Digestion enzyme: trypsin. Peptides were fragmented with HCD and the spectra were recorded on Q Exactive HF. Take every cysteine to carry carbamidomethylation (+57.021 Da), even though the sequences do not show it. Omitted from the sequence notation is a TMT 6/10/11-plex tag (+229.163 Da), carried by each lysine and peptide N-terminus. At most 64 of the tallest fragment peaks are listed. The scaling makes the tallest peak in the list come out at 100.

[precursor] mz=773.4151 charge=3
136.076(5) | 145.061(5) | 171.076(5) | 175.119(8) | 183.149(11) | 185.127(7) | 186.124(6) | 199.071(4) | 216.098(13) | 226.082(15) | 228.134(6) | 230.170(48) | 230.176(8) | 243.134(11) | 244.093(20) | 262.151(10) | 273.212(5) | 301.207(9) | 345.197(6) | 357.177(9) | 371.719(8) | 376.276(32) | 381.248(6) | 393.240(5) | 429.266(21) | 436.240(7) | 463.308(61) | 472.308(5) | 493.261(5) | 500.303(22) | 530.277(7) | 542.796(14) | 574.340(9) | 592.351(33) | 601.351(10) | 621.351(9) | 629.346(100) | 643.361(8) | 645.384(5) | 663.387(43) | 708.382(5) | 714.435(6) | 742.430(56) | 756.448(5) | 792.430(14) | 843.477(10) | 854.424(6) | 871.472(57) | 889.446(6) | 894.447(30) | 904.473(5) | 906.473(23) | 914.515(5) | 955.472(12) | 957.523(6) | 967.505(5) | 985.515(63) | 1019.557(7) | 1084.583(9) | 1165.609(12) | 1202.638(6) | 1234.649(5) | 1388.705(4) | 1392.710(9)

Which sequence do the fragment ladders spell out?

Precursor at m/z 773.4151 and 3+, hence neutral mass 2317.223 Da.

The y series goes from the C-terminus, and its starting value is water plus a proton (19.018):
y1 376.276: +357.258 = K(+229.16)
y2 463.308: +87.032 = S
y3 592.351: +129.043 = E
y4 663.387: +71.036 = A
y5 792.430: +129.043 = E
y6 906.473: +114.043 = N
y7 1019.557: +113.084 = L/I
y 1234.649: +215.092 = a gap (could be N + T, or Q + S, in either order)
Remainder from the last y ion to MH+: 1083.58 = an unresolved gap

b series from the N-terminal end, starting value H+ (1.007):
b1 301.207: +300.200 = A with the terminal +229.16
b2 429.266: +128.059 = Q
b3 500.303: +71.037 = A
b4 629.346: +129.043 = E
b5 742.430: +113.084 = L/I
b6 871.472: +129.042 = E
b7 985.515: +114.043 = N
b8 1084.583: +99.068 = V

These singly charged ions give only part of the sequence: AQAELENV[gap 215.092]LNEAESK. I and L are not distinguished.

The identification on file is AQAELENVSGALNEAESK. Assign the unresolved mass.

SGA accounts for the 215.092 gap (calc. 215.091).
Total: 2317.217 Da calculated, 2317.223 Da from the precursor.

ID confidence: 99%
Identified fragments:
m/z 629.35: b(4)
m/z 985.52: b(7)
m/z 463.31: y(2)
m/z 871.47: b(6)
m/z 742.43: b(5)
m/z 230.17: intact tag
m/z 663.39: y(4)
m/z 592.35: y(3)
m/z 376.28: y(1)
m/z 906.47: y(6)
m/z 500.30: b(3)
m/z 429.27: b(2)
m/z 244.09: internal-EN
m/z 226.08: internal-EN-H2O
m/z 792.43: y(5)
m/z 216.10: internal-SGA
m/z 243.13: internal-EL
m/z 601.35: a(4)
m/z 843.48: a(6)
m/z 1084.58: b(8)
m/z 301.21: b(1)
m/z 574.34: y(3)-H2O
m/z 357.18: internal-LEN
m/z 185.13: internal-AL
m/z 1019.56: y(7)
m/z 228.13: internal-LN
m/z 889.45: y(6)-NH3
m/z 714.44: a(5)
m/z 957.52: a(7)
m/z 472.31: a(3)
m/z 273.21: a(1)
m/z 967.51: b(7)-H2O
m/z 1234.65: y(10)
m/z 145.06: internal-SG